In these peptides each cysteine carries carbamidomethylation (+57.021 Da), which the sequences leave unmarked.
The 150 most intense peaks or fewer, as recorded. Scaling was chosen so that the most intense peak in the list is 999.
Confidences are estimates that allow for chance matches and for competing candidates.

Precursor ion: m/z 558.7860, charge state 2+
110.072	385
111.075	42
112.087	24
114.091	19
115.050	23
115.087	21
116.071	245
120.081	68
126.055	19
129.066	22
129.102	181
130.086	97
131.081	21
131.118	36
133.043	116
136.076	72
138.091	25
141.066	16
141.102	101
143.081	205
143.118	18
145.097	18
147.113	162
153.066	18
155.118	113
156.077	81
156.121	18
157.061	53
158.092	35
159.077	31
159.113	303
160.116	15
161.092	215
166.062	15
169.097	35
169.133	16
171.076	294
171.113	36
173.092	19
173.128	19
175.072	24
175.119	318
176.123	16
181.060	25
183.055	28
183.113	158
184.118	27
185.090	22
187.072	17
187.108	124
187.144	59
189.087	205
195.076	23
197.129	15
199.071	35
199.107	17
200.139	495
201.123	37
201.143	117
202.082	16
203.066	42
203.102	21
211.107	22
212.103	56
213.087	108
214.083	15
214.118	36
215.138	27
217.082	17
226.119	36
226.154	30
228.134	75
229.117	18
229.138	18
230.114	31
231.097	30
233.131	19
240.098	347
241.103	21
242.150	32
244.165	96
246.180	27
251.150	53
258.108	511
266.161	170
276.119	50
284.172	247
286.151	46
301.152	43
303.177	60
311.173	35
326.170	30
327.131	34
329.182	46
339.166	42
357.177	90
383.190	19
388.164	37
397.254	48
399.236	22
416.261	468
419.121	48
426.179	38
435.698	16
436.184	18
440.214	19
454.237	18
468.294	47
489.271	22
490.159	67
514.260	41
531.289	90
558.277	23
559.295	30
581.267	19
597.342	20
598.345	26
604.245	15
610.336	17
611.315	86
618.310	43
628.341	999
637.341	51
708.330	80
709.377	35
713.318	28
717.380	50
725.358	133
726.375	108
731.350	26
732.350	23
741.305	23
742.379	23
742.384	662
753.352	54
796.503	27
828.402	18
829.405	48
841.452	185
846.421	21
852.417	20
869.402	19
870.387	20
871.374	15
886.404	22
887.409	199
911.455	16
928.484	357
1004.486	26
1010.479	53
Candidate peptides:
  STSVNPDLQR 99%
PTMs: none | Precursor mass error: +0.3 ppm | Intensity explained: 48% | Backbone bonds with an ion: 8 of 9 | Precursor neutral mass: 1115.557 Da | Order taken from the database: S1-T2
Peak labels: [(112.087, "immonium R-NH3"), (158.092, "y1-NH3+"), (159.113, "int(SV-CO)"), (160.116, "int(SV-CO) isotope"), (161.092, "a2+"), (169.097, "int(SV-H2O)"), (171.076, "b2-H2O+"), (175.119, "y1+"), (176.123, "y1+ isotope"), (185.090, "int(PD-CO)"), (187.108, "int(SV)"), (189.087, "b2+"), (201.123, "int(DL-CO)"), (212.103, "int(NP)"), (213.087, "int(PD)"), (214.118, "int(VN)"), (229.117, "int(DL)"), (242.150, "int(LQ)"), (258.108, "b3-H2O+"), (276.119, "b3+"), (286.151, "y2-NH3+"), (301.152, "int(SVN)"), (303.177, "y2+"), (311.173, "int(VNP)"), (326.170, "int(PDL)"), (327.131, "int(NPD)"), (357.177, "b4-H2O+"), (399.236, "y3-NH3+"), (416.261, "y3+"), (440.214, "int(NPDL)"), (514.260, "y4-NH3+"), (531.289, "y4+"), (610.336, "y5-H2O+"), (611.315, "y5-NH3+"), (628.341, "y5+"), (725.358, "y6-NH3+"), (742.384, "y6+"), (841.452, "y7+"), (911.455, "y8-NH3+"), (928.484, "y8+")]

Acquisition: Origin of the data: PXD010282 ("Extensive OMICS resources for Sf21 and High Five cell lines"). The study covers Spodoptera frugiperda and Trichoplusia ni. Protein digestion was performed with trypsin. Where isotope peaks gave a fragment's charge, it was converted to its singly charged m/z.